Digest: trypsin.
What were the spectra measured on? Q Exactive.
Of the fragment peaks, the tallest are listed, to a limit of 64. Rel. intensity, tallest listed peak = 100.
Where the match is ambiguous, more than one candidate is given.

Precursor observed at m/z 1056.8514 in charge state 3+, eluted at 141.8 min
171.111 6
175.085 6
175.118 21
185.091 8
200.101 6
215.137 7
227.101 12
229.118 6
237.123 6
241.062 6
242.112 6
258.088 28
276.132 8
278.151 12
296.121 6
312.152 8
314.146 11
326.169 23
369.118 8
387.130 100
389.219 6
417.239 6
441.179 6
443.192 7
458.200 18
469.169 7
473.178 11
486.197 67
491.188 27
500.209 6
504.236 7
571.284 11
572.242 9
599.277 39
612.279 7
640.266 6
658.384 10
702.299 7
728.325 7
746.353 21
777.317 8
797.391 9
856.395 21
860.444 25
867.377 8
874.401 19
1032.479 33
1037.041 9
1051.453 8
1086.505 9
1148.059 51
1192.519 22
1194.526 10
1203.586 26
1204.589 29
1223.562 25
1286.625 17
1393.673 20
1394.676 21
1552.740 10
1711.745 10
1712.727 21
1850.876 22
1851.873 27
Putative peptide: C[+57.0215]PEVLFQPSFIGLESAGIHETTYNSIMK (probable)
Backbone bonds with an ion: 11 of 27
Precursor neutral mass: 3167.532 Da
Order not fixed by the main ion series: C1-P2, P8-I11, G12-A16, G17-I18, E20-I26, M27-K28
Annotation: 278.15 is y2; 1086.51 is y9; 1223.56 is y10; 612.28 is y10++; 1393.67 is y12; 1850.88 is y17; 1148.06 is y21++; 258.09 is b2; 387.13 is b3; 486.20 is b4; 599.28 is b5; 746.35 is b6; 874.40 is b7; 1203.59 is y22-NH3++; 369.12 is b3-H2O; 856.40 is b7-H2O; 458.20 is a4; 571.28 is a5; 171.11 is IG internal; 185.09 is PS internal; 227.10 is PE internal; 229.12 is EV internal; 276.13 is FQ internal; 326.17 is PEV internal; 1394.68 is y12 isotope; 1851.87 is y17 isotope